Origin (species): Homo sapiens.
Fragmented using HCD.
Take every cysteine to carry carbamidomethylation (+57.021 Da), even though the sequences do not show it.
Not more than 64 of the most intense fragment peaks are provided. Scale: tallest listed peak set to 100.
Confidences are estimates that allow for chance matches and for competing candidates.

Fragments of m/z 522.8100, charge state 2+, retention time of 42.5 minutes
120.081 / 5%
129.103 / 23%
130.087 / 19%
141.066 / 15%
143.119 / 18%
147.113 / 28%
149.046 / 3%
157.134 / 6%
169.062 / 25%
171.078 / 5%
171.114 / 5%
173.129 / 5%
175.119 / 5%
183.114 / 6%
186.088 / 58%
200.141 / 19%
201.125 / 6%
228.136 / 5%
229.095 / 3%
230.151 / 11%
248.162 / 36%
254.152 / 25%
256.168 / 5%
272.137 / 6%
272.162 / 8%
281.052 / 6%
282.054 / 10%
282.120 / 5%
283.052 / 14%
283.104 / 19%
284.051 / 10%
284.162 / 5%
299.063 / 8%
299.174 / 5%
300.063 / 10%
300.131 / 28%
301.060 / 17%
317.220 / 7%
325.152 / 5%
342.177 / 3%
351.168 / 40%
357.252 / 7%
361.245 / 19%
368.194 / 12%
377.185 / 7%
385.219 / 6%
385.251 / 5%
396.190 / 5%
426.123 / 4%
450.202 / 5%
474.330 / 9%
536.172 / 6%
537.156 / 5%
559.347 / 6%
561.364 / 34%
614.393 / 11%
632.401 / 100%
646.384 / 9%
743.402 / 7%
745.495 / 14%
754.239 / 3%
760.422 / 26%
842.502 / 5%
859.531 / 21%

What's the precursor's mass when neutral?
From (m/z − 1.00728) × 2 we get 1043.605 Da.

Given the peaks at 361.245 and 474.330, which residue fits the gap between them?
Measured gap 113.085 versus residue mass 113.084: a match to leucine or isoleucine (L/I).

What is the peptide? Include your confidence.
- ANNIASLLTK | 99%

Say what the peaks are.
{"147.113": "y1", "248.162": "y2", "361.245": "y3", "474.330": "y4", "561.364": "y5", "632.401": "y6", "859.531": "y8", "186.088": "b2", "300.131": "b3", "129.103": "y1-H2O", "130.087": "y1-NH3", "230.151": "y2-H2O", "614.393": "y6-H2O", "842.502": "y8-NH3", "169.062": "b2-NH3", "282.120": "b3-H2O", "283.104": "b3-NH3", "396.190": "b4-NH3", "272.137": "a3", "173.129": "internal SL-CO", "183.114": "internal SL-H2O", "200.141": "internal NI-CO", "201.125": "internal SL", "228.136": "internal NI", "229.095": "internal NN", "254.152": "internal IAS-H2O", "272.162": "internal IAS", "299.174": "internal NIA", "342.177": "internal NNI"}

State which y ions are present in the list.
y1, y2, y3, y4, y5, y6 and y8.